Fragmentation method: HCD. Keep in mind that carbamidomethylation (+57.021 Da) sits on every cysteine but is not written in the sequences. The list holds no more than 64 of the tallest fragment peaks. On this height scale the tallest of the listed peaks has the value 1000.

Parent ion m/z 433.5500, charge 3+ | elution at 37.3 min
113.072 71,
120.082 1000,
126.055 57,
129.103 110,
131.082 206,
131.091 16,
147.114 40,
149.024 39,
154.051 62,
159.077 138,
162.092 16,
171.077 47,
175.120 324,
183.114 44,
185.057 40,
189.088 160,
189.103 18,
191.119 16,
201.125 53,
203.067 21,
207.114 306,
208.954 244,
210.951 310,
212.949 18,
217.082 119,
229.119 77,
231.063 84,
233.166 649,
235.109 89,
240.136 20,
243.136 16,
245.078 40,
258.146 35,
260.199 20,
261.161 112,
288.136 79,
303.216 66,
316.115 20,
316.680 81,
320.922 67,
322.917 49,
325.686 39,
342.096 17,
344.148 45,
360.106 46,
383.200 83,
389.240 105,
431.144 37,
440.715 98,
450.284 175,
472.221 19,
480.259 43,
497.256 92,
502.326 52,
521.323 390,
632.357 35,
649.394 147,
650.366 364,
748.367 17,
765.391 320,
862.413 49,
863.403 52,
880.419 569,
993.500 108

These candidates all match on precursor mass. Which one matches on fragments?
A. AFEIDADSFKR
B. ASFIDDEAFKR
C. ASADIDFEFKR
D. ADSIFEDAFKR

It's B: ASFIDDEAFKR. The b and y ion matches total 3 for A, 14 for B, 4 for C and 7 for D.

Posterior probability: 0.90
Fragment ions: 175.120 y1 +R, 303.216 y2 +K, 450.284 y3 +F, 521.323 y4 +A, 261.161 y4++, 650.366 y5 +E, 325.686 y5++, 765.391 y6 +D, 383.200 y6++, 880.419 y7 +D, 440.715 y7++, 993.500 y8 +I, 497.256 y8++, 159.077 b2 +AS, 632.357 y5-H2O, 316.680 y5-H2O++, 748.367 y6-NH3, 862.413 y7-H2O, 288.136 b3-H2O, 131.082 a2, 201.125 internal ID-CO, 203.067 internal DD-CO, 207.114 internal SF-CO, 217.082 internal DE-CO, 229.119 internal ID, 231.063 internal DD, 235.109 internal SF, 245.078 internal DE, 316.115 internal DEA, 342.096 internal DDE-H2O, 344.148 internal IDD, 360.106 internal DDE, 431.144 internal DDEA, 120.082 immonium F